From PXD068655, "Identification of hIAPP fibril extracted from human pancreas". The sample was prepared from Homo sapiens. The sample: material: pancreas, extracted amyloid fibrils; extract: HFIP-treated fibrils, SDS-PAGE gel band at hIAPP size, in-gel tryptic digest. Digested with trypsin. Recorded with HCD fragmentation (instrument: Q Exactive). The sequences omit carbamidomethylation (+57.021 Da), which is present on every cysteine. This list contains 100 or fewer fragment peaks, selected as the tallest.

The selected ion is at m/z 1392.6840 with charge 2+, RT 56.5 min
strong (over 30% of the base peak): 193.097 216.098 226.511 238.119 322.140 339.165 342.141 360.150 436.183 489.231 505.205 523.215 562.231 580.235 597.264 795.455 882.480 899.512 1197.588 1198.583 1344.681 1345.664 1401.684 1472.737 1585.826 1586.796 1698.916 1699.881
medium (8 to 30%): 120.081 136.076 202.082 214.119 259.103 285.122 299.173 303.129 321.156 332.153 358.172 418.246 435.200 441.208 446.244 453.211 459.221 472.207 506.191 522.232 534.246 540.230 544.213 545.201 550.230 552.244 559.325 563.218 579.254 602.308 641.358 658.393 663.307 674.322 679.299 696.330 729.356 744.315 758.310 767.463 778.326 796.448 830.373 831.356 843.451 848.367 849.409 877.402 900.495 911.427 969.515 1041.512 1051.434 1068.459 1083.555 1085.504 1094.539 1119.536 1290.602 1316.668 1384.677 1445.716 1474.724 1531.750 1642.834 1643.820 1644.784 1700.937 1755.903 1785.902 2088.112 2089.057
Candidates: {"LANFLVHSSNNFGAILSSTNVGSNTYG": "99%"}
Formula: C122H186N34O41
Monoisotopic mass: 2783.3515 Da
Error: +0.7 ppm
Matched intensity: 40%
Cleavages seen: 15 of 26
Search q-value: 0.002
Protein match: Islet amyloid polypeptide (IAPP, P10997)
Peptide ends: one end was not made by the enzyme
Assignments: 120.08 [immonium F]; 136.08 [immonium Y]; 259.10 [int(GSN)]; 285.12 [int(STN-H2O)]; 299.17 [b3]; 303.13 [int(STN)]; 322.14 [y3-H2O]; 358.17 [int(NVGS)]; 360.15 [int(GSNT)]; 418.25 [a4]; 436.18 [y4-H2O]; 446.24 [b4]; 523.22 [y5-H2O]; 559.33 [b5]; 580.24 [y6-H2O]; 641.36 [b6-NH3]; 658.39 [b6]; 679.30 [y7-H2O]; 767.46 [a7]; 795.46 [b7]; 882.48 [b8]; 969.52 [b9]; 1068.46 [y11-H2O]; 1083.56 [b10]; 1197.59 [b11]; 1198.58 [b11 13C]; 1344.68 [b12]; 1384.68 [b13-NH3]; 1401.68 [b13]; 1472.74 [b14]; 1585.83 [b15]; 1698.92 [b16]; 1785.90 [b17]